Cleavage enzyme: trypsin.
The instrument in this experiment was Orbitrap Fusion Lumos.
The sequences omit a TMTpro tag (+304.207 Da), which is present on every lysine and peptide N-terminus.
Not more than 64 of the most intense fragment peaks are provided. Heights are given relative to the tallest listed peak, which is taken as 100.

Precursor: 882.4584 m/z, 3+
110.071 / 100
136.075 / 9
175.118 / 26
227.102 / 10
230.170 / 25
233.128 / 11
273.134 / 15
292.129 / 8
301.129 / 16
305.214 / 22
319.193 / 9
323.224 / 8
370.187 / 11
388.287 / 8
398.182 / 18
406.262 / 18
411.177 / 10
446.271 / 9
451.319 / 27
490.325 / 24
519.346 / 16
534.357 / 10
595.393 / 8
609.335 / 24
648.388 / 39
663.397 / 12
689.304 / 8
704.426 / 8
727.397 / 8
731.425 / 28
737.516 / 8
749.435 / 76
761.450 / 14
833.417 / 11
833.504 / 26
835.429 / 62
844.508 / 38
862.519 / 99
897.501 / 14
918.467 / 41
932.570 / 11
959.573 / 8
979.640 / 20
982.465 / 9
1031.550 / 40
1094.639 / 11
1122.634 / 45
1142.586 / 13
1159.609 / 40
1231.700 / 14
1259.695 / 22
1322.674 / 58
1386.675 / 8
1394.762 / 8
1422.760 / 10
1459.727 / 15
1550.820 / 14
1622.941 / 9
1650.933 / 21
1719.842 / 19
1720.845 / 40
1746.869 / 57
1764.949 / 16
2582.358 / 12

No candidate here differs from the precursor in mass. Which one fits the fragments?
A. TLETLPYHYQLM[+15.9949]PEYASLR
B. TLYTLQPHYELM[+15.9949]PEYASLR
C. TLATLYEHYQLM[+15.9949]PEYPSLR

Answer: A
For the b and y ions, the match counts are 16 for A, 8 for B and 3 for C.

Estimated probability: 99%
Fragment annotation:
Imm-H 110.071
Imm-Y 136.075
y(1) 175.118
internal PE 227.102
internal YH-28 273.134
internal YQ 292.129
internal YH 301.129
tag ion 305.214
internal PYH 398.182
b(1) 406.262
y(4) 446.271
b(2) 519.346
y(5) 609.335
b(3) 648.388
internal PYHYQ 689.304
b(4)-18 731.425
b(4) 749.435
y(7) 835.429
b(5)-18 844.508
b(5) 862.519
y(8)-64 918.467
b(6) 959.573
y(8) 982.465
y(9)-64 1031.550
a(7) 1094.639
b(7) 1122.634
y(10)-64 1159.609
a(8) 1231.700
b(8) 1259.695
y(11)-64 1322.674
y(11) 1386.675
a(9) 1394.762
b(9) 1422.760
y(12)-64 1459.727
b(10) 1550.820
y(14)-64 1719.842